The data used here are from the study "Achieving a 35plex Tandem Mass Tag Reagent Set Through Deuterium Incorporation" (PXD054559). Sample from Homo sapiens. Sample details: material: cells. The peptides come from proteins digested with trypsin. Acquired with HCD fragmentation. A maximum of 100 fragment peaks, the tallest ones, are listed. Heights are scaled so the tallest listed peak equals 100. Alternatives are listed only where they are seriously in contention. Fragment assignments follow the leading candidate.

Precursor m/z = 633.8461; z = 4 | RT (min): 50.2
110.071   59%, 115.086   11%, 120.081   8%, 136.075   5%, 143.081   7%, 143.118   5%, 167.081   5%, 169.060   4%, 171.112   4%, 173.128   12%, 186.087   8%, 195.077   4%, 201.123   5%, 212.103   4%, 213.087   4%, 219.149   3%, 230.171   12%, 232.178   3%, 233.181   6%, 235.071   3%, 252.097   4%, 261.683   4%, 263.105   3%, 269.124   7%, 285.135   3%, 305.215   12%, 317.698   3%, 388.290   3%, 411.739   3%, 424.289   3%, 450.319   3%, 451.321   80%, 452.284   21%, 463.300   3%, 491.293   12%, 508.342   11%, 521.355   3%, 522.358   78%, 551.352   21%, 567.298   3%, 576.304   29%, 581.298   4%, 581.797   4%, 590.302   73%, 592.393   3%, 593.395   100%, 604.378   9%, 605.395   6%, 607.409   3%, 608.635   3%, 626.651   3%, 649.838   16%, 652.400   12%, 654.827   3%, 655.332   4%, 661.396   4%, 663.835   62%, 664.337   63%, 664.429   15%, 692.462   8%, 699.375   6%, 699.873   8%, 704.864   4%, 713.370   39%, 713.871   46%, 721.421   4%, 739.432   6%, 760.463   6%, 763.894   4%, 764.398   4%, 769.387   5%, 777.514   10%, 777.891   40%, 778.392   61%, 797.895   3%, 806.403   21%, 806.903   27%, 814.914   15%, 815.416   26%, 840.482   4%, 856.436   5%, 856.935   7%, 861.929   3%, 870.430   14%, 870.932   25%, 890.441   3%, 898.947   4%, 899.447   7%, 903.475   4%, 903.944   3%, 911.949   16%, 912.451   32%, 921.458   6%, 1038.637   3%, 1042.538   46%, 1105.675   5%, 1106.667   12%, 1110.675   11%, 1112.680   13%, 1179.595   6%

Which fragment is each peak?
ion	m/z
H immonium	110.071
internal AA-CO	115.086
F immonium	120.081
internal AA	143.081
internal VA-CO	143.118
internal VA	171.112
internal VT-CO	173.128
internal GQ	186.087
internal VT	201.123
y2++	261.683
internal HF	285.135
whole tag	305.215
a1	424.289
y1	451.321
b1	452.284
y2	522.358
b2	551.352
b8-H2O++	581.298
b8-H2O++ 13C	581.797
b8++	590.302
y3	593.395
b3	652.400
b9-H2O++	654.827
b9-H2O++ 13C	655.332
b9++	663.835
b9++ 13C	664.337
y4	692.462
b10++	713.370
b10++ 13C	713.871
b4-H2O	721.421
b4	739.432
b11++	777.891
b11++ 13C	778.392
b12++	806.403
b12++ 13C	806.903
b5	840.482
b13++	870.430
b13++ 13C	870.932
b14-H2O++	911.949
b14-NH3++	912.451
b7	1042.538
b8	1179.595

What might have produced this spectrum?
  [TMTpro]-FVTSTSDHFVEGQTVAAK[TMTpro]: high

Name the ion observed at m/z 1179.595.
The peak at m/z 1179.595 is b8: the first 8 residues (FVTSTSDH), charge 1+.